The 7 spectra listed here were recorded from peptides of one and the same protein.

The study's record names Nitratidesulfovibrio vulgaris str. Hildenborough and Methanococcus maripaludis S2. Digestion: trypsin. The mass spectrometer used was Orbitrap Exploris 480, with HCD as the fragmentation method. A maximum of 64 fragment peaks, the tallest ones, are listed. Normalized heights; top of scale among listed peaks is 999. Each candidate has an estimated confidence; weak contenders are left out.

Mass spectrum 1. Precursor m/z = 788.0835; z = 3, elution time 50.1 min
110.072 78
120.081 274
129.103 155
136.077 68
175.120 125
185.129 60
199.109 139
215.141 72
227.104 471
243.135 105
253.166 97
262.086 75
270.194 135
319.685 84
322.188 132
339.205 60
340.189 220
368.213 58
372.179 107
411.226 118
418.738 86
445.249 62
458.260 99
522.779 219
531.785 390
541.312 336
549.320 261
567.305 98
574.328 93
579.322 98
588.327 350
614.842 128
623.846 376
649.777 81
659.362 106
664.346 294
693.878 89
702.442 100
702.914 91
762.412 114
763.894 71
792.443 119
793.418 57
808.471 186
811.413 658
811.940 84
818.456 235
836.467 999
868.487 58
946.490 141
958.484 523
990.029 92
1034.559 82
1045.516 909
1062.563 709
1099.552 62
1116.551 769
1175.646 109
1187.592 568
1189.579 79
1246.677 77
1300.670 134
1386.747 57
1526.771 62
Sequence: LRPSSPPTPEIAASFFDNLFR (confident)
Peak annotations:
110.072 78 ?
120.081 274 imm. F
129.103 155 ?
136.077 68 ?
175.120 125 y1
185.129 60 internal IA
199.109 139 internal PT
215.141 72 internal EI-CO
227.104 471 internal PE
243.135 105 internal EI
253.166 97 b2-NH3
262.086 75 ?
270.194 135 b2
319.685 84 b6 2+
322.188 132 y2
339.205 60 ?
340.189 220 internal PEI
368.213 58 b7 2+
372.179 107 ?
411.226 118 internal PEIA
418.738 86 b8 2+
445.249 62 ?
458.260 99 b9-H2O 2+
522.779 219 b10-H2O 2+
531.785 390 b10 2+
541.312 336 b5
549.320 261 y4
567.305 98 ?
574.328 93 ?
579.322 98 b11-H2O 2+
588.327 350 b11 2+
614.842 128 b12-H2O 2+
623.846 376 b12 2+
649.777 81 ?
659.362 106 b13 2+
664.346 294 y5
693.878 89 b14-H2O 2+
702.442 100 ?
702.914 91 ?
762.412 114 ?
763.894 71 y13 2+
792.443 119 ?
793.418 57 ?
808.471 186 a8
811.413 658 y6
811.940 84 ?
818.456 235 b8-H2O
836.467 999 b8
868.487 58 ?
946.490 141 ?
958.484 523 y7
990.029 92 ?
1034.559 82 ?
1045.516 909 y8
1062.563 709 b10
1099.552 62 ?
1116.551 769 y9
1175.646 109 b11
1187.592 568 y10
1189.579 79 ?
1246.677 77 b12
1300.670 134 y11
1386.747 57 b14-H2O
1526.771 62 y13

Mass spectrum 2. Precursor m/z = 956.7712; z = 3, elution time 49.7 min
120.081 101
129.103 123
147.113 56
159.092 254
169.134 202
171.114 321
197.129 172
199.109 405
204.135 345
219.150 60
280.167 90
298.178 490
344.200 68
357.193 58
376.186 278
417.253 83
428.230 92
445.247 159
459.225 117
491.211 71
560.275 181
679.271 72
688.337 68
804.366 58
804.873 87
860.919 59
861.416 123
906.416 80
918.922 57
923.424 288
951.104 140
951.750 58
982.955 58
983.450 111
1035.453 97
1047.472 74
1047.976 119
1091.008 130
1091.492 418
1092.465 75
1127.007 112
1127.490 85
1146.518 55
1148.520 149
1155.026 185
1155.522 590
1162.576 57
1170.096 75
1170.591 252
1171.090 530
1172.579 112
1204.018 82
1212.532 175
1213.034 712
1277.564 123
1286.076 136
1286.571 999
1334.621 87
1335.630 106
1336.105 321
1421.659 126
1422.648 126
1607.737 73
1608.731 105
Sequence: TPVFDGASEEDIWSWIERAGMDGDGK (confident)
Peak annotations:
120.081 101 imm. F
129.103 123 y1-H2O
147.113 56 y1
159.092 254 imm. W
169.134 202 internal PV-CO
171.114 321 a2
197.129 172 internal PV
199.109 405 b2
204.135 345 y2
219.150 60 ?
280.167 90 b3-H2O
298.178 490 b3
344.200 68 internal PVF
357.193 58 internal ERA
376.186 278 y4
417.253 83 a4
428.230 92 ?
445.247 159 b4
459.225 117 internal PVFD
491.211 71 y5
560.275 181 b5
679.271 72 y7
688.337 68 b7
804.366 58 y14 2+
804.873 87 y14 2+ iso1
860.919 59 y15 2+
861.416 123 ?
906.416 80 y9
918.922 57 ?
923.424 288 ?
951.104 140 parent-NH3 3+
951.750 58 ?
982.955 58 y17 2+
983.450 111 y17 2+ iso1
1035.453 97 y10
1047.472 74 y18 2+
1047.976 119 y18 2+ iso1
1091.008 130 ?
1091.492 418 ?
1092.465 75 ?
1127.007 112 ?
1127.490 85 ?
1146.518 55 y21-NH3 2+
1148.520 149 ?
1155.026 185 y21 2+
1155.522 590 ?
1162.576 57 ?
1170.096 75 ?
1170.591 252 ?
1171.090 530 ?
1172.579 112 ?
1204.018 82 y22-NH3 2+
1212.532 175 y22 2+
1213.034 712 ?
1277.564 123 y23-NH3 2+
1286.076 136 y23 2+
1286.571 999 ?
1334.621 87 y12
1335.630 106 y12 iso1
1336.105 321 ?
1421.659 126 y13
1422.648 126 ?
1607.737 73 y14
1608.731 105 y14 iso1

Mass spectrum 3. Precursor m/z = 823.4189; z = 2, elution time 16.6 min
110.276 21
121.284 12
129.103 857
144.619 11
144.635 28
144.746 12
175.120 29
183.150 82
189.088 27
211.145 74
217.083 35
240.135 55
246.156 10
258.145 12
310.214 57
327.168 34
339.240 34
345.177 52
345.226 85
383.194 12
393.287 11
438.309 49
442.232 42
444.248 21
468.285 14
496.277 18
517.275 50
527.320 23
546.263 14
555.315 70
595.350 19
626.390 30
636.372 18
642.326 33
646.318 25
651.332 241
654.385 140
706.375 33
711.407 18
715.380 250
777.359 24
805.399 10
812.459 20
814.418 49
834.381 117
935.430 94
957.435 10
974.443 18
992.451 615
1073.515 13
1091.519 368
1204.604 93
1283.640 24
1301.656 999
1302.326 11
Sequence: SEKPIVGTGMEGDVAR (confident)
Peak annotations:
110.276 21 ?
121.284 12 ?
129.103 857 ?
144.619 11 ?
144.635 28 ?
144.746 12 ?
175.120 29 y1
183.150 82 internal PI-CO
189.088 27 a2
211.145 74 internal PI
217.083 35 b2
240.135 55 internal EK-H2O
246.156 10 y2
258.145 12 internal EK
310.214 57 internal PIV
327.168 34 b3-H2O
339.240 34 internal KPI
345.177 52 b3
345.226 85 y3
383.194 12 ?
393.287 11 ?
438.309 49 internal KPIV
442.232 42 b4
444.248 21 ?
468.285 14 internal EKPI
496.277 18 ?
517.275 50 y5
527.320 23 a5
546.263 14 y11 2+
555.315 70 b5
595.350 19 ?
626.390 30 a6
636.372 18 b6-H2O
642.326 33 y13-H2O 2+
646.318 25 y6
651.332 241 y13 2+
654.385 140 b6
706.375 33 y14-H2O 2+
711.407 18 b7
715.380 250 y14 2+
777.359 24 y7
805.399 10 ?
812.459 20 b8
814.418 49 parent-H2O 2+
834.381 117 y8
935.430 94 y9
957.435 10 ?
974.443 18 y10-H2O
992.451 615 y10
1073.515 13 y11-H2O
1091.519 368 y11
1204.604 93 y12
1283.640 24 y13-H2O
1301.656 999 y13
1302.326 11 ?

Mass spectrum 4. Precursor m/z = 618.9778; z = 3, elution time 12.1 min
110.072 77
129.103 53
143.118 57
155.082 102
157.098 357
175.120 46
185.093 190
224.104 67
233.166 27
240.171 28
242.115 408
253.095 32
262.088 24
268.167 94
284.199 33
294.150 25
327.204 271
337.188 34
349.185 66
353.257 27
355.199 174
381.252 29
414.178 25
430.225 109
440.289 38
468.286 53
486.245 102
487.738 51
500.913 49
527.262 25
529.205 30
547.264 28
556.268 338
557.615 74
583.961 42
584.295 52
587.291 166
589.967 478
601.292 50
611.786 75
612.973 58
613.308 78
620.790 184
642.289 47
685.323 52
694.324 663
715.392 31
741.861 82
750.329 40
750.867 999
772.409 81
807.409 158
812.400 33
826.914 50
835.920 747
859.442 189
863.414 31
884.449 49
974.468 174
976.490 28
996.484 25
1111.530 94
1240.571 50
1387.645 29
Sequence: SPGIIFEHDSGKTHSSR (confident)
Peak annotations:
110.072 77 imm. H
129.103 53 ?
143.118 57 ?
155.082 102 internal PG
157.098 357 a2
175.120 46 y1
185.093 190 b2
224.104 67 b3-H2O
233.166 27 ?
240.171 28 ?
242.115 408 b3
253.095 32 internal HD
262.088 24 ?
268.167 94 internal PGI
284.199 33 internal GII
294.150 25 y5 2+
327.204 271 a4
337.188 34 b4-H2O
349.185 66 y3
353.257 27 ?
355.199 174 b4
381.252 29 internal PGII
414.178 25 internal FEH
430.225 109 y8 2+
440.289 38 a5
468.286 53 b5
486.245 102 y4
487.738 51 y9 2+
500.913 49 ?
527.262 25 internal IFEH
529.205 30 internal FEHD
547.264 28 y10-H2O 2+
556.268 338 y10 2+
557.615 74 y15 3+
583.961 42 ?
584.295 52 ?
587.291 166 y5
589.967 478 y16 3+
601.292 50 ?
611.786 75 y11-H2O 2+
612.973 58 parent-H2O 3+
613.308 78 parent-NH3 3+
620.790 184 y11 2+
642.289 47 ?
685.323 52 y12-H2O 2+
694.324 663 y12 2+
715.392 31 y6
741.861 82 y13-H2O 2+
750.329 40 ?
750.867 999 y13 2+
772.409 81 y7
807.409 158 y14 2+
812.400 33 ?
826.914 50 y15-H2O 2+
835.920 747 y15 2+
859.442 189 y8
863.414 31 ?
884.449 49 y16 2+
974.468 174 y9
976.490 28 ?
996.484 25 b9
1111.530 94 y10
1240.571 50 y11
1387.645 29 y12

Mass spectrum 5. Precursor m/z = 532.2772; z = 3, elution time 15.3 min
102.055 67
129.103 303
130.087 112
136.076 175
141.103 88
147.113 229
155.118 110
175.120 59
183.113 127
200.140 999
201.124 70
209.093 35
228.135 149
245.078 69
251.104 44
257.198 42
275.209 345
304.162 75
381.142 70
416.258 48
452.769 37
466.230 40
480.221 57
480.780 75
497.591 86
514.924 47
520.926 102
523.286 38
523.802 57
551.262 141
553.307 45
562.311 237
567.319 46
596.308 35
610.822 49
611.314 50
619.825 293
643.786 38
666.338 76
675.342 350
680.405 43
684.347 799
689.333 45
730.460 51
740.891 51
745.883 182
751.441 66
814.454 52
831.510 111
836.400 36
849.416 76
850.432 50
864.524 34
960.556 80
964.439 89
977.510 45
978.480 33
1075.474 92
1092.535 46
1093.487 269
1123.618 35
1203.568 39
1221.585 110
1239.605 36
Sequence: NIEDYETARIDKK (confident)
Peak annotations:
102.055 67 imm. E
129.103 303 y1-H2O
130.087 112 y1-NH3
136.076 175 imm. Y
141.103 88 ?
147.113 229 y1
155.118 110 ?
175.120 59 ?
183.113 127 ?
200.140 999 a2
201.124 70 ?
209.093 35 ?
228.135 149 b2
245.078 69 internal ED
251.104 44 ?
257.198 42 y2-H2O
275.209 345 y2
304.162 75 ?
381.142 70 ?
416.258 48 y7 2+
452.769 37 ?
466.230 40 ?
480.221 57 ?
480.780 75 y8 2+
497.591 86 ?
514.924 47 ?
520.926 102 ?
523.286 38 ?
523.802 57 ?
551.262 141 ?
553.307 45 y9-H2O 2+
562.311 237 y9 2+
567.319 46 ?
596.308 35 ?
610.822 49 y10-H2O 2+
611.314 50 y10-NH3 2+
619.825 293 y10 2+
643.786 38 ?
666.338 76 ?
675.342 350 y11-H2O 2+
680.405 43 ?
684.347 799 y11 2+
689.333 45 ?
730.460 51 y6
740.891 51 y12 2+
745.883 182 ?
751.441 66 ?
814.454 52 ?
831.510 111 y7
836.400 36 ?
849.416 76 ?
850.432 50 ?
864.524 34 ?
960.556 80 y8
964.439 89 ?
977.510 45 ?
978.480 33 ?
1075.474 92 b9-NH3
1092.535 46 ?
1093.487 269 ?
1123.618 35 y9
1203.568 39 ?
1221.585 110 ?
1239.605 36 ?

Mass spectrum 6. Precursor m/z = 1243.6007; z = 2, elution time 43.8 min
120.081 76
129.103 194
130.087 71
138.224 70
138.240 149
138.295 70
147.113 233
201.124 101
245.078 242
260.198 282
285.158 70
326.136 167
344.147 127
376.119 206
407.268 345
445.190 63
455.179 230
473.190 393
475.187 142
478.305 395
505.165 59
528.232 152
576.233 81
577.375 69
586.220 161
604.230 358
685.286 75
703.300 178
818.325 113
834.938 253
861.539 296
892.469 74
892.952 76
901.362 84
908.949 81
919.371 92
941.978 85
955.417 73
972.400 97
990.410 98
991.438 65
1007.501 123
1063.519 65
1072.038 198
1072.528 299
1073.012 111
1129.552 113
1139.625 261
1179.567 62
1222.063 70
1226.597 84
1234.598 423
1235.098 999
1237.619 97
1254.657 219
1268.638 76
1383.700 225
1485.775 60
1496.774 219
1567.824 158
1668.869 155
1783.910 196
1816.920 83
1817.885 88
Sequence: EVDEMVDTALEDYDRQVAFLK (confident)
Peak annotations:
120.081 76 imm. F
129.103 194 y1-H2O
130.087 71 y1-NH3
138.224 70 ?
138.240 149 ?
138.295 70 ?
147.113 233 y1
201.124 101 a2
245.078 242 internal DE
260.198 282 y2
285.158 70 ?
326.136 167 b3-H2O
344.147 127 b3
376.119 206 internal DEM
407.268 345 y3
445.190 63 ?
455.179 230 b4-H2O
473.190 393 b4
475.187 142 internal VDEM
478.305 395 y4
505.165 59 ?
528.232 152 ?
576.233 81 a5
577.375 69 y5
586.220 161 b5-H2O
604.230 358 b5
685.286 75 b6-H2O
703.300 178 b6
818.325 113 b7
834.938 253 y14 2+
861.539 296 y7
892.469 74 ?
892.952 76 ?
901.362 84 b8-H2O
908.949 81 ?
919.371 92 b8
941.978 85 y16 2+
955.417 73 b16 2+
972.400 97 b9-H2O
990.410 98 b9
991.438 65 ?
1007.501 123 y17 2+
1063.519 65 y18-NH3 2+
1072.038 198 y18 2+
1072.528 299 ?
1073.012 111 ?
1129.552 113 y19 2+
1139.625 261 y9
1179.567 62 ?
1222.063 70 ?
1226.597 84 ?
1234.598 423 parent-H2O 2+
1235.098 999 parent-NH3 2+
1237.619 97 y10-NH3
1254.657 219 y10
1268.638 76 ?
1383.700 225 y11
1485.775 60 ?
1496.774 219 y12
1567.824 158 y13
1668.869 155 y14
1783.910 196 y15
1816.920 83 ?
1817.885 88 ?

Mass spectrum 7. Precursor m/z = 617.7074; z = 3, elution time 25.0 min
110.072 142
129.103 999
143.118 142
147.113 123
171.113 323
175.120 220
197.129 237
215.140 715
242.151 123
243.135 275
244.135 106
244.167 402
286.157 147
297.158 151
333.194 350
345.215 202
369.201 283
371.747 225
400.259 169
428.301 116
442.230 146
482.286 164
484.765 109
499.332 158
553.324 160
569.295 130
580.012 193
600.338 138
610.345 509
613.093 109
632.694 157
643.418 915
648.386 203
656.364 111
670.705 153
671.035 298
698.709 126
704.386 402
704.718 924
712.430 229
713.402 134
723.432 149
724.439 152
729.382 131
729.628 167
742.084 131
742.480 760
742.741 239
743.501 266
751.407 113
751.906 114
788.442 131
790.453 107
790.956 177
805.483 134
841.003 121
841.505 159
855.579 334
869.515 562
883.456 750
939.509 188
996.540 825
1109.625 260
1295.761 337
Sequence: IGASVKPDDILVGKITPK (confident)
Peak annotations:
110.072 142 ?
129.103 999 y1-H2O
143.118 142 a2
147.113 123 y1
171.113 323 b2
175.120 220 ?
197.129 237 internal IT-H2O
215.140 715 internal IT
242.151 123 b3
243.135 275 ?
244.135 106 ?
244.167 402 y2
286.157 147 ?
297.158 151 ?
333.194 350 ?
345.215 202 y3
369.201 283 ?
371.747 225 y7 2+
400.259 169 internal GKIT
428.301 116 ?
442.230 146 b9 2+
482.286 164 ?
484.765 109 ?
499.332 158 ?
553.324 160 ?
569.295 130 ?
580.012 193 y17 3+
600.338 138 ?
610.345 509 ?
613.093 109 ?
632.694 157 ?
643.418 915 y6
648.386 203 y12 2+
656.364 111 ?
670.705 153 ?
671.035 298 ?
698.709 126 ?
704.386 402 ?
704.718 924 ?
712.430 229 y13 2+
713.402 134 ?
723.432 149 ?
724.439 152 ?
729.382 131 ?
729.628 167 ?
742.084 131 ?
742.480 760 y7
742.741 239 ?
743.501 266 ?
751.407 113 b8-NH3
751.906 114 ?
788.442 131 ?
790.453 107 ?
790.956 177 ?
805.483 134 y15 2+
841.003 121 y16 2+
841.505 159 y16 2+ iso1
855.579 334 ?
869.515 562 y17 2+
883.456 750 b9
939.509 188 ?
996.540 825 b10
1109.625 260 b11
1295.761 337 y12

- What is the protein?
  DNA-directed RNA polymerase subunit beta (rpoB, Q727C7, Nitratidesulfovibrio vulgaris).

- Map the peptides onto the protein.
  SPGIIFEHDSGKTHSSR (150-166), LRPSSPPTPEIAASFFDNLFR (370-390), SEKPIVGTGMEGDVAR (695-710), IGASVKPDDILVGKITPK (872-889), NIEDYETARIDKK (946-958), EVDEMVDTALEDYDRQVAFLK (1024-1044), TPVFDGASEEDIWSWIERAGMDGDGK (1199-1224).

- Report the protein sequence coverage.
  Residue count: 132 covered of 1372 total (10%).